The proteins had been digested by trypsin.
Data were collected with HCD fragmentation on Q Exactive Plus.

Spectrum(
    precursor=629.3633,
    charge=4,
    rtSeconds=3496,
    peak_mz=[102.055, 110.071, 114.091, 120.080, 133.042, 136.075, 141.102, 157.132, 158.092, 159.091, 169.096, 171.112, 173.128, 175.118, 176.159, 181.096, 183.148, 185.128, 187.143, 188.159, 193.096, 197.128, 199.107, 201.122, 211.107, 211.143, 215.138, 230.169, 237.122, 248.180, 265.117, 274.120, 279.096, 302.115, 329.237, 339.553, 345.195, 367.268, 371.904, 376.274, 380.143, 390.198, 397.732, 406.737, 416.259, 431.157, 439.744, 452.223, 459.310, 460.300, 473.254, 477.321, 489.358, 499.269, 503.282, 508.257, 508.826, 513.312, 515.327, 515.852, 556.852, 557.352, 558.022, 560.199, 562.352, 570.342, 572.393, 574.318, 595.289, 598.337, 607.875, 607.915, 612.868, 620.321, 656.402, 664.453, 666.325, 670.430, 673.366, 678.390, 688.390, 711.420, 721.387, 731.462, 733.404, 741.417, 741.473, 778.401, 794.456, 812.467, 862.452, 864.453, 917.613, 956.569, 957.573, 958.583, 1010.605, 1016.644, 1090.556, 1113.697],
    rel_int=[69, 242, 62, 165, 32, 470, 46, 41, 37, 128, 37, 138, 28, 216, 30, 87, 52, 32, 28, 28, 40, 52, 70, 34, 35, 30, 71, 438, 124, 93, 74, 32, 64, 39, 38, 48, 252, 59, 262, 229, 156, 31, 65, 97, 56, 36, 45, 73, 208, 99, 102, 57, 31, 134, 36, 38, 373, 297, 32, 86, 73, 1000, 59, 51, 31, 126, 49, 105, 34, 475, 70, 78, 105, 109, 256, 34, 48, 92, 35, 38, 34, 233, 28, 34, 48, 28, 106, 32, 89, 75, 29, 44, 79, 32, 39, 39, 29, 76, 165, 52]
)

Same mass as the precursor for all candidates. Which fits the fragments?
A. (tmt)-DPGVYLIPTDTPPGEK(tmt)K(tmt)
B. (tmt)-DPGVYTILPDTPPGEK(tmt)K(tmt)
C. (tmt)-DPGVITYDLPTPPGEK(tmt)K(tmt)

Best fit: C

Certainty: very high, 99%
Peaks accounted for: 102.055 = immonium E, 136.075 = immonium Y, 171.112 = int(PT-CO), 181.096 = int(PT-H2O), 183.148 = int(LP-CO), 187.143 = int(IT-CO), 197.128 = int(IT-H2O), 199.107 = int(PT), 211.143 = int(LP), 215.138 = int(IT), 230.169 = tag ion, 237.122 = int(TY-CO), 265.117 = int(TY), 279.096 = int(YD), 339.553 = y5 3+, 345.195 = b1, 367.268 = y2 2+, 371.904 = y6 3+, 376.274 = y1, 380.143 = int(TYD), 460.300 = y4 2+, 499.269 = b3, 508.826 = y5 2+, 557.352 = y6 2+, 570.342 = a4, 598.337 = b4, 607.875 = y7 2+, 656.402 = y8 2+, 711.420 = b5, 794.456 = b6-H2O, 812.467 = b6, 1016.644 = y5, 1090.556 = b8, 1113.697 = y6